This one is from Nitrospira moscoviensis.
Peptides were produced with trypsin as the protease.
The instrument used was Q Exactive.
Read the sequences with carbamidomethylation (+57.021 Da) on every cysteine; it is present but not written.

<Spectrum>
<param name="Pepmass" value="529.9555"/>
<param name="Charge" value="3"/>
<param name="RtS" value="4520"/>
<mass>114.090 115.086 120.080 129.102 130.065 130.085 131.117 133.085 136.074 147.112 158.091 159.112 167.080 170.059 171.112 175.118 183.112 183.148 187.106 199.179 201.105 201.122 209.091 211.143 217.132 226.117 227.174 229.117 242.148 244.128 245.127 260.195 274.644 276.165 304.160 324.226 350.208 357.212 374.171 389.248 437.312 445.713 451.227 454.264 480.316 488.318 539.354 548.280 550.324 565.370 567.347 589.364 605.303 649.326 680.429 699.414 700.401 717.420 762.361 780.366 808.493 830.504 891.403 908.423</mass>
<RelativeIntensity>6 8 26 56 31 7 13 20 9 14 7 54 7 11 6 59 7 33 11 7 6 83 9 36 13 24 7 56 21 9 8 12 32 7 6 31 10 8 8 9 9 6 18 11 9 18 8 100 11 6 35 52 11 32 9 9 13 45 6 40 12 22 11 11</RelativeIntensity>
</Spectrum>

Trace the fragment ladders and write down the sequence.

The precursor ion (m/z 529.9555, charge 3+) has a neutral mass of 1586.845 Da.

y ladder, starting at 19.018 for water plus a proton, read from the C-terminus:
y1 175.118: +156.100 = R
y2 304.160: +129.042 = E
y3 451.227: +147.067 = F
y4 548.280: +97.053 = P
y5 649.326: +101.046 = T
y6 780.366: +131.040 = M
y7 908.423: +128.057 = Q
Delta (MH+ - last y): 679.43 = residues left unassigned

The b series is read from the N-terminus and starts from a proton (1.007):
b2 244.128: +243.121 = a gap that may be D + K, or G + W, or R + S (this step gives no order)
b4 454.264: +210.136 = a gap that may be L/I + P (this step gives no order)
b5 567.347: +113.083 = L/I
b6 680.429: +113.082 = L/I
b7 808.493: +128.064 = Q

The steps fix [gap 243.121][gap 210.136]LLQMTPFER, where a mass stands for residues that they leave open. L = Leu or Ile.

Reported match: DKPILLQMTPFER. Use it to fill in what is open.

The gap of 243.121 is DK, calculated 243.122.
The gap of 210.136 is PI, calculated 210.137.
Total: 1586.849 Da calculated, 1586.845 Da from the precursor.

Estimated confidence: 0.99
Annotation: {"175.12": "y1 +R", "304.16": "y2 +E", "451.23": "y3 +F", "226.12": "y3++", "548.28": "y4 +P", "274.64": "y4++", "649.33": "y5 +T", "780.37": "y6 +M", "908.42": "y7 +Q", "244.13": "b2 +DK", "454.26": "b4 +PI", "567.35": "b5 +L", "680.43": "b6 +L", "808.49": "b7 +Q", "158.09": "y1-NH3", "762.36": "y6-H2O", "891.40": "y7-NH3", "445.71": "y7-H2O++", "550.32": "b5-NH3", "539.35": "a5", "324.23": "internal-PIL", "374.17": "internal-PFE", "437.31": "internal-PILL", "565.37": "internal-PILLQ", "120.08": "F immonium"}